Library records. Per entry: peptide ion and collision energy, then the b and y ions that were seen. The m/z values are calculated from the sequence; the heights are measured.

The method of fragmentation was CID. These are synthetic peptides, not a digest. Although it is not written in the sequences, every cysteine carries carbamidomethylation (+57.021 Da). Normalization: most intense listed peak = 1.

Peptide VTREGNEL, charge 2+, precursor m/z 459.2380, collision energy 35
132.1019 / 0.037 = y1
201.1234 / 0.111 = b2
243.6372 / 0.062 = b4^2
261.1445 / 0.049 = y2
329.1694 / 0.037 = b6^2
357.2245 / 0.259 = b3
359.1799 / 0.025 = y6^2
375.1874 / 0.123 = y3
393.6907 / 1.000 = b7^2
409.7038 / 0.049 = y7^2
432.2089 / 0.099 = y4
486.2671 / 0.086 = b4
543.2885 / 0.099 = b5
561.2515 / 0.136 = y5
657.3315 / 0.271 = b6
717.3526 / 0.370 = y6
786.3741 / 0.519 = b7
818.4003 / 0.136 = y7

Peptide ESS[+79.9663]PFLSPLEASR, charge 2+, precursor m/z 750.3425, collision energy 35
217.0819 / 0.010 = b2
262.1510 / 0.030 = y2
333.1881 / 0.080 = y3
384.0803 / 0.040 = b3
436.7455 / 0.020 = y8^2
462.2307 / 0.070 = y4
510.2797 / 0.010 = y9^2
558.8060 / 0.100 = y10^2
575.3148 / 0.030 = y5
628.2014 / 0.080 = b5
642.3052 / 0.280 = y11^2
672.3675 / 0.520 = y6
685.8212 / 0.050 = y12^2
741.2855 / 0.610 = b6
759.3995 / 1.000 = y7
828.3175 / 0.020 = b7
872.4836 / 0.170 = y8
925.3703 / 0.040 = b8
1019.5520 / 0.010 = y9
1038.4543 / 0.020 = b9
1116.6047 / 0.090 = y10
1167.4969 / 0.020 = b10
1325.5660 / 0.020 = b12
1370.6351 / 0.010 = y12

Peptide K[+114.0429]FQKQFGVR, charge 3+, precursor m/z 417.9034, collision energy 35
175.1190 / 0.090 = y1
195.6104 / 0.010 = b2^2
239.6423 / 0.080 = y4^2
259.6397 / 0.030 = b3^2
274.1874 / 0.050 = y2
303.6715 / 0.150 = y5^2
323.6872 / 0.070 = b4^2
331.2088 / 0.940 = y3
367.7190 / 0.190 = y6^2
387.7165 / 0.460 = b5^2
390.2136 / 0.160 = b2
431.7483 / 0.160 = y7^2
461.2507 / 0.630 = b6^2
478.2773 / 1.000 = y4
489.7614 / 0.050 = b7^2
505.2825 / 0.240 = y8^2
518.2722 / 0.230 = b3
539.2957 / 0.020 = b8^2
606.3358 / 0.230 = y5
646.3671 / 0.310 = b4
734.4308 / 0.010 = y6
774.4257 / 0.040 = b5

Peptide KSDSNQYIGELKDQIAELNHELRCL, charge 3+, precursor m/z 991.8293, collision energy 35
292.1326 / 0.014 = y2
331.1612 / 0.072 = b3
414.2133 / 0.058 = y6^2
418.1932 / 0.029 = b4
448.2337 / 0.246 = y3
468.7247 / 0.043 = b8^2
471.2347 / 0.043 = y7^2
497.2354 / 0.058 = b9^2
527.7767 / 0.058 = y8^2
532.2361 / 0.072 = b5
561.3177 / 0.536 = y4
592.2980 / 0.058 = y9^2
618.2988 / 0.029 = b11^2
627.8166 / 0.072 = y10^2
660.2947 / 0.159 = b6
682.3463 / 0.029 = b12^2
684.3586 / 0.101 = y11^2
690.3604 / 0.377 = y5
739.8597 / 0.391 = b13^2
748.3879 / 0.391 = y12^2
803.8890 / 0.101 = b14^2
805.9014 / 0.246 = y13^2
823.3581 / 0.246 = b7
827.4193 / 0.594 = y6
860.4310 / 0.275 = b15^2
869.9489 / 0.188 = y14^2
895.9496 / 0.391 = b16^2
926.4909 / 0.812 = y15^2
936.4421 / 0.725 = b8
941.4622 / 0.797 = y7
960.4709 / 0.348 = b17^2
993.4636 / 0.029 = b9
1017.0129 / 0.072 = b18^2
1019.5229 / 1.000 = y17^2
1054.5463 / 0.623 = y8
1074.0344 / 0.246 = b19^2
1076.0649 / 0.739 = y18^2
1122.5062 / 0.348 = b10
1142.5638 / 0.348 = b20^2
1157.5967 / 0.594 = y19^2
1183.5889 / 0.507 = y9
1207.0851 / 0.507 = b21^2
1221.6260 / 0.174 = y20^2
1235.5902 / 0.290 = b11
1254.6260 / 1.000 = y10
1263.6272 / 0.319 = b22^2
1278.6473 / 0.203 = y21^2
1322.1635 / 0.609 = y22^2
1341.6777 / 0.101 = b23^2
1363.6852 / 0.130 = b12
1367.7100 / 0.232 = y11
1379.6769 / 0.203 = y23^2
1421.6931 / 0.014 = b24^2
1478.7122 / 0.275 = b13
1495.7686 / 0.188 = y12
1606.7708 / 0.014 = b14
1610.7955 / 0.130 = y13
1719.8549 / 0.029 = b15
1738.8905 / 0.029 = y14
1790.8920 / 0.014 = b16

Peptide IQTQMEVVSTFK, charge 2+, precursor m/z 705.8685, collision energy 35
242.1499 / 0.173 = b2
294.1812 / 0.040 = y2
343.1976 / 0.040 = b3
395.2289 / 0.053 = y3
471.2562 / 0.040 = b4
482.2609 / 0.333 = y4
581.3293 / 0.120 = y5
585.2972 / 0.053 = y10^2
602.2966 / 0.067 = b5
649.3265 / 0.107 = y11^2
680.3978 / 0.093 = y6
731.3392 / 0.027 = b6
809.4404 / 0.147 = y7
830.4077 / 0.067 = b7
929.4761 / 0.147 = b8
940.4808 / 0.200 = y8
1016.5081 / 0.013 = b9
1068.5394 / 0.160 = y9
1169.5870 / 1.000 = y10

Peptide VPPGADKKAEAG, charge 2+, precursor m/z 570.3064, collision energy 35
197.1284 / 0.090 = b2
395.2087 / 0.030 = y8^2
422.2398 / 0.020 = b5
423.7194 / 0.030 = y9^2
472.2458 / 0.460 = y10^2
475.2511 / 0.040 = y5
497.2718 / 0.140 = b10^2
520.7722 / 1.000 = y11^2
532.7904 / 0.160 = b11^2
537.2667 / 0.160 = b6
603.3461 / 0.080 = y6
665.3617 / 0.010 = b7
718.3730 / 0.020 = y7
789.4101 / 0.020 = y8
793.4567 / 0.020 = b8
846.4316 / 0.040 = y9
943.4843 / 0.710 = y10
993.5364 / 0.010 = b10

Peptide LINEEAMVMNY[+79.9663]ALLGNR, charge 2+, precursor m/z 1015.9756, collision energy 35
346.1833 / 0.330 = y3
459.2674 / 0.350 = y4
470.2609 / 0.040 = b4
572.3515 / 0.230 = y5
599.3035 / 0.050 = b5
615.7887 / 0.020 = y10^2
643.3886 / 0.250 = y6
670.3406 / 0.080 = b6
681.3089 / 0.020 = y11^2
716.8275 / 0.020 = y12^2
781.3488 / 0.030 = y13^2
801.3811 / 0.170 = b7
845.8701 / 0.040 = y14^2
886.4183 / 0.180 = y7
900.4495 / 0.320 = b8
902.8915 / 0.150 = y15^2
959.4335 / 0.050 = y16^2
1000.4612 / 0.420 = y8
1031.4900 / 0.080 = b9
1131.5017 / 1.000 = y9
1145.5330 / 0.060 = b10
1230.5701 / 0.360 = y10
1361.6106 / 0.260 = y11
1388.5626 / 0.150 = b11
1432.6477 / 0.240 = y12
1459.5997 / 0.220 = b12
1561.6903 / 0.050 = y13
1572.6838 / 0.300 = b13
1685.7678 / 0.400 = b14
1690.7329 / 0.030 = y14
1742.7893 / 0.060 = b15
1856.8323 / 0.070 = b16

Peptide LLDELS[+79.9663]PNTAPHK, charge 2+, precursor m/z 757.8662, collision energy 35
227.1754 / 0.080 = b2
284.1717 / 0.080 = y2
334.1797 / 0.030 = y6^2
342.2024 / 0.140 = b3
381.2245 / 1.000 = y3
382.7061 / 0.050 = y7^2
452.2616 / 0.390 = y4
466.2053 / 0.020 = y8^2
471.2449 / 0.270 = b4
522.7473 / 0.040 = y9^2
553.3093 / 0.160 = y5
584.3290 / 0.310 = b5
587.2686 / 0.110 = y10^2
644.7821 / 0.570 = y11^2
667.3522 / 0.070 = y6
684.8134 / 0.190 = b12^2
701.3242 / 0.480 = y12^2
764.4050 / 0.370 = y7
848.3801 / 0.010 = b7
931.4033 / 0.470 = y8
962.4230 / 0.090 = b8
1044.4874 / 0.190 = y9
1063.4707 / 0.100 = b9
1134.5078 / 0.120 = b10
1173.5300 / 0.020 = y10
1231.5607 / 0.010 = b11
1288.5569 / 0.070 = y11
1368.6195 / 0.110 = b12

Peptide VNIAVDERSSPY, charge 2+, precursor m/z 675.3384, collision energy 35
214.1186 / 0.070 = b2
279.1339 / 0.510 = y2
327.2027 / 0.090 = b3
366.1660 / 0.040 = y3
398.2398 / 0.110 = b4
453.1980 / 0.020 = y4
497.3082 / 0.120 = b5
536.2751 / 0.020 = b10^2
568.7828 / 0.060 = y10^2
584.8015 / 0.070 = b11^2
609.2991 / 0.080 = y5
612.3351 / 0.060 = b6
625.8042 / 0.020 = y11^2
738.3417 / 0.120 = y6
741.3777 / 0.030 = b7
853.3687 / 0.450 = y7
897.4789 / 0.080 = b8
952.4371 / 0.290 = y8
984.5109 / 0.100 = b9
1023.4742 / 0.320 = y9
1071.5430 / 1.000 = b10
1136.5582 / 0.110 = y10

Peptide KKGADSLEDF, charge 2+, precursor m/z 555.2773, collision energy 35
166.0863 / 0.050 = y1
257.1972 / 0.020 = b2
281.1132 / 0.130 = y2
350.7030 / 0.020 = b7^2
385.2558 / 0.020 = b4
410.1558 / 0.030 = y3
415.2243 / 0.060 = b8^2
472.7378 / 1.000 = b9^2
500.2827 / 0.130 = b5
523.2399 / 0.040 = y4
587.3148 / 0.030 = b6
610.2719 / 0.030 = y5
700.3988 / 0.130 = b7
829.4414 / 0.300 = b8
853.3574 / 0.020 = y8
944.4683 / 0.100 = b9
981.4524 / 0.030 = y9

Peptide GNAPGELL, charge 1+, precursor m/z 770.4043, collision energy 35
397.1830 / 0.080 = b5
526.2256 / 0.110 = b6
528.3028 / 1.000 = y5
599.3399 / 0.180 = y6
639.3097 / 0.340 = b7